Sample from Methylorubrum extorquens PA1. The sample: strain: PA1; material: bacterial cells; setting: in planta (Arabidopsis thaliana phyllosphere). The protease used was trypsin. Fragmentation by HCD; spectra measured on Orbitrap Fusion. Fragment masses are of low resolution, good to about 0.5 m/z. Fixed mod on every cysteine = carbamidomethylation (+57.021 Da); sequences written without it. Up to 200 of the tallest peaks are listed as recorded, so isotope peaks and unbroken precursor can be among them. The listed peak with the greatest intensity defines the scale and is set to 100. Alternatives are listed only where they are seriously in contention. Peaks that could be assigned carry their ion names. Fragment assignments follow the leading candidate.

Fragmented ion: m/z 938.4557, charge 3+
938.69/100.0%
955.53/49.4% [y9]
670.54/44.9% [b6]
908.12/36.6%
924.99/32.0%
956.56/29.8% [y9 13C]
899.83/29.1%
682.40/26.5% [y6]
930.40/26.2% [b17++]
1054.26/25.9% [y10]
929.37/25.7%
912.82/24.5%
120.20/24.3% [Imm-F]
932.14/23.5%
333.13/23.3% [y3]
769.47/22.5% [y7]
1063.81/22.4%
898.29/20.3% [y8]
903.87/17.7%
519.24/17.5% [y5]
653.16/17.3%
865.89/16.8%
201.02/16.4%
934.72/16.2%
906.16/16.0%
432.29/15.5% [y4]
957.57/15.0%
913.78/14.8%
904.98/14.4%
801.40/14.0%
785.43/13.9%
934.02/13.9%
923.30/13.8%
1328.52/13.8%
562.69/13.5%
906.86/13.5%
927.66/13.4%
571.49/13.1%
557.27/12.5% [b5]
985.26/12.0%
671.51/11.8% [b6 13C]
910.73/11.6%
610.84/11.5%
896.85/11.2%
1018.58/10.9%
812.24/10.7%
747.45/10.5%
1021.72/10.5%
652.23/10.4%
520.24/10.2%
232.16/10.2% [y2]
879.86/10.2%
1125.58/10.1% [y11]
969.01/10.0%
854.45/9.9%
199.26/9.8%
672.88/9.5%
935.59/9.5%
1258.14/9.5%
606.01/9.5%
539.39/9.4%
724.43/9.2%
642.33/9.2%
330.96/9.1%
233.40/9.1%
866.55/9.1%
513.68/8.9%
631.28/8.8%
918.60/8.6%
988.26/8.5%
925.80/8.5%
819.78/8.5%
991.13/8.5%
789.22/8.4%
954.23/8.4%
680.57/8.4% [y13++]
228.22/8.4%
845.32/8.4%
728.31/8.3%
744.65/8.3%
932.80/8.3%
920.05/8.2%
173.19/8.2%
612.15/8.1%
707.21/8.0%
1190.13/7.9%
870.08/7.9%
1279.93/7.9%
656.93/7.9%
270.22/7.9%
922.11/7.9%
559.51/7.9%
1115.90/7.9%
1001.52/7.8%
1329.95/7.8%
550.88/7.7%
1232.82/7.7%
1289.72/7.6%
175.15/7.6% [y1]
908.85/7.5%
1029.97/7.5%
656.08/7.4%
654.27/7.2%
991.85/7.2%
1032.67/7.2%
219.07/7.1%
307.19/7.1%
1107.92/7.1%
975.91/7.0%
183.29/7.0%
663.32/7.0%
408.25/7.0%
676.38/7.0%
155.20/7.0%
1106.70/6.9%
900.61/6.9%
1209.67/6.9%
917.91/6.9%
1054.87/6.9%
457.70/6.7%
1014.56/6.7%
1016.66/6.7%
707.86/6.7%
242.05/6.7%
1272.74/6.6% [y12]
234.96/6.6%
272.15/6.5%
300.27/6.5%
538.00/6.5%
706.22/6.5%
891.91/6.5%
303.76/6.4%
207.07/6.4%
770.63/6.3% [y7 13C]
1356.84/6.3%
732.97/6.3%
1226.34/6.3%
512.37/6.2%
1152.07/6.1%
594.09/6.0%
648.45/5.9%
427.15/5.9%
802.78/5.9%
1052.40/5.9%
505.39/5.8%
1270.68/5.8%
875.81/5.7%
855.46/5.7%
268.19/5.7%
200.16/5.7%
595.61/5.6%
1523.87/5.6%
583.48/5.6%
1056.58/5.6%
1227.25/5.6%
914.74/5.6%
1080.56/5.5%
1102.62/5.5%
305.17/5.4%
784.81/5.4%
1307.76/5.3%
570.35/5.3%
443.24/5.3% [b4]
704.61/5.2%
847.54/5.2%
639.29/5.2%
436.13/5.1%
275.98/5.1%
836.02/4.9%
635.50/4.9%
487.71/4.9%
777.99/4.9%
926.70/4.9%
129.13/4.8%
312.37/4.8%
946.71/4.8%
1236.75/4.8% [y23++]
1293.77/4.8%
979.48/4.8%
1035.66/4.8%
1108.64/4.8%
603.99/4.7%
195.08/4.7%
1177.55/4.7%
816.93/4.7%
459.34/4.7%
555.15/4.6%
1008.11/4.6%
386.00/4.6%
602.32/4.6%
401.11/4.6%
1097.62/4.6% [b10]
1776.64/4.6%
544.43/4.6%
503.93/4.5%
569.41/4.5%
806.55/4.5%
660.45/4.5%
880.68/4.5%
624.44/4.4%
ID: LLDTNLPDSQEVESFAVGESYSVTGR - 99%
Modified residues: none | Source protein: Glycogen debranching enzyme (glgX, A0A1S1P9I3) | Stretches of unproven order: L1-D3, P7-Q10, E11-E13